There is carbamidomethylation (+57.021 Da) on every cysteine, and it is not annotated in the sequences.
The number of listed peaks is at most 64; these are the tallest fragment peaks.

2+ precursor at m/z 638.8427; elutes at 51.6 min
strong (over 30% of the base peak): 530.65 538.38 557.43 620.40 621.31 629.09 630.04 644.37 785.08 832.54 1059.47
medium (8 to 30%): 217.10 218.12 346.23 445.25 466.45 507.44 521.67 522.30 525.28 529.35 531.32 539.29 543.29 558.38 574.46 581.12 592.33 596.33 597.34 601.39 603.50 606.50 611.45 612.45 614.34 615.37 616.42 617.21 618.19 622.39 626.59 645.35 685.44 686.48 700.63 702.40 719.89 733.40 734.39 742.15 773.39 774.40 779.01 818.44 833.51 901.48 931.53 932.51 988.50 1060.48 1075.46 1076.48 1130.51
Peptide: SEEVFKPIEAK, probability 0.99
Formula: C58H93N13O19 | Theoretical neutral mass: 1275.6711 Da | Precursor mass error: -0.2 ppm | Backbone bonds with an ion: 7 of 10 | Stretches of unproven order: S1-E2, P7-E9
Marked peaks: 218.12 -> y_2 | 557.43 -> y_5 | 685.44 -> y_6 | 832.54 -> y_7 | 931.53 -> y_8 | 466.45 -> y_8²⁺ | 217.10 -> b_2 | 346.23 -> b_3 | 445.25 -> b_4 | 592.33 -> b_5 | 1059.47 -> b_9 | 1130.51 -> b_10 | 702.40 -> b_6-H2O | 530.65 -> y_9²⁺ or b_9²⁺ | 630.04 -> p-H2O²⁺ | 558.38 -> y_5 isotope | 686.48 -> y_6 isotope | 833.51 -> y_7 isotope | 932.51 -> y_8 isotope

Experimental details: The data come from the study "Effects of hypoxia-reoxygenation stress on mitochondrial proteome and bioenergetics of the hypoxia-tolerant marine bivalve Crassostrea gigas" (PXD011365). The analysed material came from Magallana gigas. Sample details: material: gill mitochondria; extract: phosphoprotein-enriched mitochondrial proteins. Proteins were proteolysed with trypsin. Precursor fragmentation: CID. MS2 resolution: low (0.5 m/z tolerance).